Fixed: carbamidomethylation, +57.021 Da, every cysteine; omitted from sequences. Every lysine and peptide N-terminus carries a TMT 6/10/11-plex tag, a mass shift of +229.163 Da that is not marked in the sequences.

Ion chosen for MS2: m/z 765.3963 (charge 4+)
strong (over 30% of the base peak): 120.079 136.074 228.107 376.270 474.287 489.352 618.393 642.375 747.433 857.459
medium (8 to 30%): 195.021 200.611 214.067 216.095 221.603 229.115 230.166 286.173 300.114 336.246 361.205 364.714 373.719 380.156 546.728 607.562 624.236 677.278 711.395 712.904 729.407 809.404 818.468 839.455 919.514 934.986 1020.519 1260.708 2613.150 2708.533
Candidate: MIPASQYFSAGETSVVELTAEELK (99%)
Molecular formula: C131[13C]8H222N28[15N]2O44S; Calculated monoisotopic mass: 3057.5986 Da; Precursor error: -13.9 ppm; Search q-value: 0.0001; Species: Mus musculus; Precursor neutral mass: 3057.556 Da
Fragment ions: Imm-F = 120.079, Imm-Y = 136.074, int. SQ = 216.095, int. VE = 229.115, tag ion = 230.166, int. SVV = 286.173, b1 = 361.205, y1 = 376.270, b2 = 474.287, y2 = 489.352, y3 = 618.393, b4 = 642.375, b5-H2O = 711.395, b5 = 729.407, y4 = 747.433, y5 = 818.468, b6-H2O = 839.455, b6 = 857.459, y6 = 919.514, b7 = 1020.519, y9 = 1260.708

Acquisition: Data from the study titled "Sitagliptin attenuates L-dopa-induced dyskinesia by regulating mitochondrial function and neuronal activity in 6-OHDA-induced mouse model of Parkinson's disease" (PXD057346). The origin of the sample is Mus musculus. The proteins had been digested by trypsin. Mass spectrometer Orbitrap Exploris 240, fragmentation HCD.